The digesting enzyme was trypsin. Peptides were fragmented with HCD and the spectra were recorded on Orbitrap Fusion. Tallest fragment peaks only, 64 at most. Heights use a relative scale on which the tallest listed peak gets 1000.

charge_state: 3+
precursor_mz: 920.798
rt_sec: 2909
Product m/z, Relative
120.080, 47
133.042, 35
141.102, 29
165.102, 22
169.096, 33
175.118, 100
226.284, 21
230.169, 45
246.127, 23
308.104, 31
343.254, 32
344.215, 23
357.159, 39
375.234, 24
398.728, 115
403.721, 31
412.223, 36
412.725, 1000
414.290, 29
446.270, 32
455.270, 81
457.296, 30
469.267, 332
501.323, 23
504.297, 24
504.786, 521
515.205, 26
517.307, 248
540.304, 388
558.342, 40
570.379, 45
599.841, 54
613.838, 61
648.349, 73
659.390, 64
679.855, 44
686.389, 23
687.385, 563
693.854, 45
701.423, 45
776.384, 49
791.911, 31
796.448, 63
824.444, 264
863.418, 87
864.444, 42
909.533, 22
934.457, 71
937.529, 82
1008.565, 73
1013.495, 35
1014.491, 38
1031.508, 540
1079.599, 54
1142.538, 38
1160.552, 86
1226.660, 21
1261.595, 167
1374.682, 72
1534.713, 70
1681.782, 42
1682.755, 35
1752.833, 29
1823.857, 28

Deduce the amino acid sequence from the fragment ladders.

The precursor has m/z 920.798 and charge 3+, which gives a neutral mass of 2759.372 Da.

y ladder (C-terminus first), start = water + proton (19.018):
y1 175.118: +156.100 = R
y3 375.234: +200.116 = a mass that would fit L/I + S, or T + V
y4 446.270: +71.036 = A
y5 517.307: +71.037 = A
y? 776.384: +259.077 = a gap of unknown composition
y? 863.418: +87.034 = S
y? 934.457: +71.039 = A
y? 1031.508: +97.051 = P
y? 1160.552: +129.044 = E
y? 1261.595: +101.043 = T
y? 1374.682: +113.087 = L/I
y? 1534.713: +160.031 = C(+57.02)
y? 1681.782: +147.069 = F
y? 1823.857: +142.075 = a mass that would fit A + A
Taking the last y ion from MH+ leaves 936.52 = a gap of unknown composition

b series read N-terminus first; origin at a proton (1.007):
b1 343.254: +342.247 = L/I with the terminal +229.16
b2 414.290: +71.036 = A
b3 501.323: +87.033 = S
b4 558.342: +57.019 = G
b5 687.385: +129.043 = E
b6 824.444: +137.059 = H
b7 937.529: +113.085 = L/I
b8 1008.565: +71.036 = A
b9 1079.599: +71.034 = A
b10 1226.660: +147.061 = F

The steps fix [TMT6plex]-LASGEHLAAFC[Carbamidomethyl]LTEPAS<259.077>AA<200.116>R, where a mass stands for residues that they leave open. Mass does not tell L from I, so L stands for either.

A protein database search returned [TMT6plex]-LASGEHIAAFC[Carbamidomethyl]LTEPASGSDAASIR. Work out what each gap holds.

- GSD: calculated 259.080, observed 259.077
- SI: calculated 200.116, observed 200.116
The whole peptide comes to 2759.375 Da, against 2759.372 measured.

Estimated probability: 99%
Peak identities: F immonium 120.080; C(cam) immonium 133.042; int(PA-CO) 141.102; int(PA) 169.096; y1 175.118; cleaved tag 230.169; int(FC[Carbamidomethyl]) 308.104; b1 343.254; y3 375.234; b6-H2O^2 403.721; b6^2 412.725; b2 414.290; y4 446.270; b7^2 469.267; b3 501.323; b8^2 504.786; int(PASGSD) 515.205; y5 517.307; b9^2 540.304; b4 558.342; b10^2 613.838; a5 659.390; b5 687.385; b11^2 693.854; y8 776.384; b13-H2O^2 791.911; a6 796.448; b6 824.444; y9 863.418; a7 909.533; y10 934.457; b7 937.529; b8 1008.565; y11-H2O 1013.495; y11-NH3 1014.491; y11 1031.508; b9 1079.599; y12-H2O 1142.538; y12 1160.552; b10 1226.660; y13 1261.595; y14 1374.682; y15 1534.713; y16 1681.782; y18 1823.857